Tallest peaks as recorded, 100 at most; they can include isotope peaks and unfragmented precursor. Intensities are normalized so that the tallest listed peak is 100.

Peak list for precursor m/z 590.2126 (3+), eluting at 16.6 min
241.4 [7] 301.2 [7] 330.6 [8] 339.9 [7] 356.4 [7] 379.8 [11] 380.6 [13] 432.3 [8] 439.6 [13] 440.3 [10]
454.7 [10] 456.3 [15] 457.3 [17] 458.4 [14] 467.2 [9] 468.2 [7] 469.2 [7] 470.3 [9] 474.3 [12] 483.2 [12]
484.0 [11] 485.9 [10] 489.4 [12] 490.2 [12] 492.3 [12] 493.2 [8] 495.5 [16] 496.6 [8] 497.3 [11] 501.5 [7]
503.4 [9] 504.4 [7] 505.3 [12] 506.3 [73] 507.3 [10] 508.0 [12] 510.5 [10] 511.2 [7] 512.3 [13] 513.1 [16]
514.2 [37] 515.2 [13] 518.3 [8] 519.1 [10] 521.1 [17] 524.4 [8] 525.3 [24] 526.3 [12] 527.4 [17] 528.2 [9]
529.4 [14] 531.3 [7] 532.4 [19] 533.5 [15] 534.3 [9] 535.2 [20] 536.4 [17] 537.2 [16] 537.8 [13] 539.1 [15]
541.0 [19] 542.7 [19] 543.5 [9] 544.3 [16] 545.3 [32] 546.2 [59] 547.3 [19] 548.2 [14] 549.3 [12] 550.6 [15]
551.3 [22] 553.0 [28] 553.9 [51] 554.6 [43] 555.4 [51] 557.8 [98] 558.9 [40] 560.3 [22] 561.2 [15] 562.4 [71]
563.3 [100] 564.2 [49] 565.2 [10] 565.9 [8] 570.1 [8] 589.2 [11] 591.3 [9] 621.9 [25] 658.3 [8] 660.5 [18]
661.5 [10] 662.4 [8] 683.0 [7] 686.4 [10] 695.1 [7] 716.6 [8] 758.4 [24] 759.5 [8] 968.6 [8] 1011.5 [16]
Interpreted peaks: y3 = 505.3, y6 = 758.4, b2 = 301.2, b9++ = 554.6, y5-H3PO4 = 563.3, y9-H3PO4++ = 545.3, b8-H3PO4++ = 457.3, b8++ or y4-H3PO4 = 506.3, precursor-H3PO4+++ = 557.8, y5-H3PO4 13C = 564.2, y6 13C = 759.5
ID: YHGHSM(ox)S(ph)DPGVS(ph)YR
Confidence: 0.15
Lower-ranked matches: YHGHS(ph)M(ox)SDPGVS(ph)YR, 0.10
Observed mass: 1767.616 Da

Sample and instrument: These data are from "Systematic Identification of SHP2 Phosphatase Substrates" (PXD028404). The sample analysed here came from Homo sapiens. The study identifies direct substrates of the tyrosine phosphatase SHP2 (PTPN11) by combining three phosphoproteomic experiments in SHP2-knockout HEK293 cells re-expressing wild-type or substrate-trapping (C459S/D425A) SHP2 after EGF stimulation. The experiments are pull-down of the trapping mutant complex, global phosphotyrosine profiling, and an in vitro dephosphorylation assay of vanadate-released trapped substrates. DOK1 pull-downs were used for validation. Experimental condition: strain: HEK293 SHP2 knockout; material: cells; genotype: SHP2 C459S/D425A substrate-trapping mutant; treatment: EGF; extract: SHP2 substrate-trap immunoprecipitation, PolyMAC phosphopeptide enrichment. The protein sample was treated with trypsin for digestion. Run on LTQ Orbitrap Velos, fragmented with CID. Fragment tolerance: 0.5 m/z.